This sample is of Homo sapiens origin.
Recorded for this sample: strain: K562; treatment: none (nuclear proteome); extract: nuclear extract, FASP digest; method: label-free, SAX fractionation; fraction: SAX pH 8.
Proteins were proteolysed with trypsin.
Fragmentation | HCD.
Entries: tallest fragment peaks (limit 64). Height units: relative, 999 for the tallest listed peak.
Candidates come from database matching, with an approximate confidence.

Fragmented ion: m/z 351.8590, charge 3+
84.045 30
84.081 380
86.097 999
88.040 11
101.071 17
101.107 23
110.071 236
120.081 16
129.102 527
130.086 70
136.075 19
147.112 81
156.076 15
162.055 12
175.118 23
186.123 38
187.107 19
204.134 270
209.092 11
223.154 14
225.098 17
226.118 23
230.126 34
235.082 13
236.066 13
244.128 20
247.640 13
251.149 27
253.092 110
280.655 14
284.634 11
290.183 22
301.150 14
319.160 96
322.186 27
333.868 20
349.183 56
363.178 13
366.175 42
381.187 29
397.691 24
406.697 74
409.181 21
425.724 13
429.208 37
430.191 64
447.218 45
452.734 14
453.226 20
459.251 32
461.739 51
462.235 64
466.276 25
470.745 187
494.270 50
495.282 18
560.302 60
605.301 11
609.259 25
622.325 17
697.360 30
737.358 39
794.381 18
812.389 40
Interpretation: IKDHIQN[Deamidated]GK, high, 99%
Modifications: deamidation on N7
Formula: C45H76N14O15
Calculated mass: 1052.5615 Da
Share of listed intensity explained: 89%
Bond coverage: 8 of 8
Measured neutral mass: 1052.555 Da
Order not fixed by the main ion series: none
Interpreted peaks: [(84.045, "immonium Q-NH3"), (84.081, "immonium K-NH3"), (86.097, "immonium L/I"), (88.040, "immonium D"), (101.071, "immonium Q"), (101.107, "immonium K"), (110.071, "immonium H"), (129.102, "y1-H2O"), (130.086, "y1-NH3"), (147.112, "y1"), (186.123, "y2-H2O"), (187.107, "y2-NH3"), (204.134, "y2"), (223.154, "int HI-CO"), (225.098, "int DH-CO"), (244.128, "int KD"), (247.640, "b4++"), (251.149, "int HI"), (253.092, "int DH"), (280.655, "y5++"), (301.150, "y3-H2O"), (319.160, "y3"), (349.183, "y6++"), (366.175, "int DHI"), (381.187, "int KDH"), (397.691, "y7-H2O++"), (406.697, "y7++"), (425.724, "b7++"), (429.208, "y4-H2O"), (430.191, "y4-NH3"), (447.218, "y4"), (461.739, "y8-H2O++"), (462.235, "y8-NH3++"), (466.276, "a4"), (470.745, "y8++"), (494.270, "b4"), (560.302, "y5"), (697.360, "y6"), (794.381, "y7-H2O"), (812.389, "y7")]